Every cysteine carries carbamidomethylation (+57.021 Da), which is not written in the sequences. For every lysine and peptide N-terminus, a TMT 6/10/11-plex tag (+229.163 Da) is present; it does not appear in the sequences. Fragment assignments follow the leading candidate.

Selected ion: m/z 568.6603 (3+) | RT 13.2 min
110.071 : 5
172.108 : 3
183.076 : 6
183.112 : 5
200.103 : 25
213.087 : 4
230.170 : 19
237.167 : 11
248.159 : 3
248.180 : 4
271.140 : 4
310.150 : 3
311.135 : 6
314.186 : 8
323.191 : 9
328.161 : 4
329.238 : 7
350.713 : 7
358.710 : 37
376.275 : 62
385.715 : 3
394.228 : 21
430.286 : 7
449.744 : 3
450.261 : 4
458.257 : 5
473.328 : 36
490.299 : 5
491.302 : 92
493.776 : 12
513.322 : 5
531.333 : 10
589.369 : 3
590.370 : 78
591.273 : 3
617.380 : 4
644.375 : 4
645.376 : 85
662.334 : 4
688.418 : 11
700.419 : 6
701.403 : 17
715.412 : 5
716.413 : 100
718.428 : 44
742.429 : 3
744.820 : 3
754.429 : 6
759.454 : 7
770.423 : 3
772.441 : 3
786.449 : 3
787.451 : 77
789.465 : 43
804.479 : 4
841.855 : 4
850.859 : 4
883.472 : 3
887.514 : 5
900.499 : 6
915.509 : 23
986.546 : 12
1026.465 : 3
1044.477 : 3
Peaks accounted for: 376.275 -> y1 +K, 491.302 -> y2 +D, 590.370 -> y3 +V, 718.428 -> y4 +Q, 789.465 -> y5 +A, 329.238 -> b1 +V, 430.286 -> b2 +T, 531.333 -> b3 +T, 645.376 -> b4 +N, 716.413 -> b5 +A, 787.451 -> b6 +A, 915.509 -> b7 +Q, 986.546 -> b8 +A, 700.419 -> y4-H2O, 701.403 -> y4-NH3, 350.713 -> y4-H2O++, 772.441 -> y5-NH3, 900.499 -> y6-NH3, 450.261 -> y6-H2O++, 513.322 -> b3-H2O, 770.423 -> b6-NH3, 617.380 -> a4, 688.418 -> a5, 759.454 -> a6, 887.514 -> a7, 172.108 -> int(AQ-CO), 200.103 -> int(AQ), 271.140 -> int(AAQ), 328.161 -> int(QAQ), 230.170 -> cleaved tag
Call: VTTNAAQAQVDK [99%]
PTMs: only the fixed ones
Calculated mass: 1702.9619 Da
Mass error: -1.7 ppm
Source protein: Pyruvate dehydrogenase E1 component subunit alpha, mitochondrial (CTHT_0069820, G0SHF3)
Position in protein: 30-41
Organism: Chaetomium thermophilum
Cleavage: one end was not made by the enzyme
Residues whose order the peaks leave open: none

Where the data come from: The origin of the sample is Thermochaetoides thermophila. Sample details: strain: CGMCC 3.17990; material: mycelium; medium: CCM medium; time: 3 days growth; temperature: 30, 50 and 55 °C mixed in one TMT set; fraction: 1. Protease for the digest: trypsin. The mass spectrometer used was Q Exactive Plus, with HCD as the fragmentation method.